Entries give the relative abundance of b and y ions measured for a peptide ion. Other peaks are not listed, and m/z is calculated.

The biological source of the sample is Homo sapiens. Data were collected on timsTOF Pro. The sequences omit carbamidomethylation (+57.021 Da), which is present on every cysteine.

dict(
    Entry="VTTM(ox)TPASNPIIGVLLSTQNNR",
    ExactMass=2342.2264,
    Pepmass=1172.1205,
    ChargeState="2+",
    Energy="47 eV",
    masses=[289.162, 403.205, 449.206, 531.263, 550.254, 632.311, 647.307, 718.344, 719.343, 805.376, 832.427, 919.419, 945.511, 1044.580, 1101.601, 1129.556, 1214.685, 1242.640, 1424.822, 1511.814],
    heights=[1.00, 0.53, 0.70, 0.62, 0.94, 0.54, 0.19, 0.42, 0.28, 0.20, 0.38, 0.67, 0.64, 0.36, 0.36, 0.30, 0.50, 0.67, 0.27, 0.23],
    ann=["y_2", "y_3", "b_4", "y_4", "b_5", "y_5", "b_6", "b_7", "y_6", "b_8", "y_7", "b_9", "y_8", "y_9", "y_10", "b_11", "y_11", "b_12", "y_13", "b_15"]
)

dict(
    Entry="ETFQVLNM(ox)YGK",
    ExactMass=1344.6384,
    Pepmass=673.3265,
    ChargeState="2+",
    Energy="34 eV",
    masses=[231.098, 367.198, 378.166, 506.225, 514.233, 605.293, 628.276, 741.360, 840.428, 968.487, 1115.555],
    heights=[0.41, 0.38, 0.30, 0.21, 0.55, 0.43, 0.16, 1.00, 0.83, 0.51, 0.26],
    ann=["b_2", "y_3", "b_3", "b_4", "y_4", "b_5", "y_5", "y_6", "y_7", "y_8", "y_9"]
)

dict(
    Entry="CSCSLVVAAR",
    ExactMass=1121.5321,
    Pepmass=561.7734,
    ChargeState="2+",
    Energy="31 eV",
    masses=[248.070, 317.193, 408.101, 416.262, 495.133, 515.330, 608.217, 628.414, 707.285, 715.446, 875.477, 962.509],
    heights=[0.22, 0.21, 0.14, 0.35, 0.50, 1.00, 0.15, 0.17, 0.09, 0.49, 0.51, 0.22],
    ann=["b_2", "y_3", "b_3", "y_4", "b_4", "y_5", "b_5", "y_6", "b_6", "y_7", "y_8", "y_9"]
)